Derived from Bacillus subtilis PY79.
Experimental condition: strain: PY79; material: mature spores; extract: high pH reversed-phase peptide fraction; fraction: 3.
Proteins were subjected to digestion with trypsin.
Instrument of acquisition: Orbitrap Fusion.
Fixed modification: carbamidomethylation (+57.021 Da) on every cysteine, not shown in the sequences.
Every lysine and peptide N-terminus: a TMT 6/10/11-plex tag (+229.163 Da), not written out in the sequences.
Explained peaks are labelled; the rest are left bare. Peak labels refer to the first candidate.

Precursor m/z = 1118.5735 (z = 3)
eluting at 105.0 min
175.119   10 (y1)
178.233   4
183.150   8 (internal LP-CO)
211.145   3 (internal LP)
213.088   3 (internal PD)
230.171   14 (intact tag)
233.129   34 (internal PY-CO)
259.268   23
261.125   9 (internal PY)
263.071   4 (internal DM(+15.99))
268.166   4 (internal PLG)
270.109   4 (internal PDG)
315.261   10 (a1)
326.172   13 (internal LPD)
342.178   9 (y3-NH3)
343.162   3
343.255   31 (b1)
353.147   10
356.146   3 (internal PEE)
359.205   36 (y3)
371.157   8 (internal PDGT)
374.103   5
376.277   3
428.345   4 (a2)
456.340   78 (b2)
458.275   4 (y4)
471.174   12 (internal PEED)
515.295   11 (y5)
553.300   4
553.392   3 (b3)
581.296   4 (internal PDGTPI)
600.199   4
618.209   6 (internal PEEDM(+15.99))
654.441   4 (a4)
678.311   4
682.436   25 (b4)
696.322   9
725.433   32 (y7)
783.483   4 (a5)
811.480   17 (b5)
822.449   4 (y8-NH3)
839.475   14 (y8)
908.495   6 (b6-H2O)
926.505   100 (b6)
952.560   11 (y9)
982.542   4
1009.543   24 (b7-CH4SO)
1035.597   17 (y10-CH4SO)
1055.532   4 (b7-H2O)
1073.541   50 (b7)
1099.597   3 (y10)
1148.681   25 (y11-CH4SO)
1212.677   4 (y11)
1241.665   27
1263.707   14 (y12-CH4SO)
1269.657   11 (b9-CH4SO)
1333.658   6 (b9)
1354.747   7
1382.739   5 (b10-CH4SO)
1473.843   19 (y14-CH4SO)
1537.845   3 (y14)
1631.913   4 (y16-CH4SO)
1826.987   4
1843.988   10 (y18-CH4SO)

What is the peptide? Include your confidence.
- ILPEEDM(+15.99)PYLPDGTPIDIM(+15.99)LNPLGVPSR, 0.99